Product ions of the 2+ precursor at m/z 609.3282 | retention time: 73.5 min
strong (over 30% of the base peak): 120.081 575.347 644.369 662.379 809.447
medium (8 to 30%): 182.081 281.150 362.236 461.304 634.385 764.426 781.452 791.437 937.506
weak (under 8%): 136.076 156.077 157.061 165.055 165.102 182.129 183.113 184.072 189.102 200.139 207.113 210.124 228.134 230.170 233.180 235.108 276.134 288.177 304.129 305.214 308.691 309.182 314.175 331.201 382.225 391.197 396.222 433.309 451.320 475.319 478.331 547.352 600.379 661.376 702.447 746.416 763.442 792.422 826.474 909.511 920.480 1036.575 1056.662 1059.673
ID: [TMTpro]-GVNSFQVY (very strong)
Chemical formula: C50[13C]7H85N11[15N]2O16; Precursor mass error: +0.5 ppm; Backbone bonds with an ion: 7 of 7; From protein: Dihydropyrimidinase-related protein 1 (Crmp1, Q62950); Location: 160-167; Species: Rattus norvegicus; Observed mass: 1216.642 Da; Stretches of unproven order: none
Ion assignments:
y1 +Y	182.081
y2 +V	281.150
b1 +[TMTpro]-G	362.236
b2 +V	461.304
b3 +N	575.347
b4 +S	662.379
b5 +F	809.447
b6 +Q	937.506
b7 +V	1036.575
y3-H2O	391.197
b4-H2O	644.369
b5-H2O	791.437
b5-NH3	792.422
b6-NH3	920.480
a2	433.309
a3	547.352
a4	634.385
a5	781.452
a6	909.511
int. QV-CO	200.139
int. SF-CO	207.113
int. QV	228.134
int. SF	235.108
int. FQ	276.134
imm F	120.081
imm Y	136.076
whole tag	305.214

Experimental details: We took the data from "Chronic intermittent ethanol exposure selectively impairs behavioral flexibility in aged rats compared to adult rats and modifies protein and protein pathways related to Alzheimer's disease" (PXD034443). Taxon: Rattus norvegicus. Sample conditions: material: hippocampus; time: aged (70 weeks old at start); tmt mix: ethanol gavage and water gavage rats; fraction: 3. The proteins underwent trypsin digestion. Mass spectrometer: Q Exactive HF.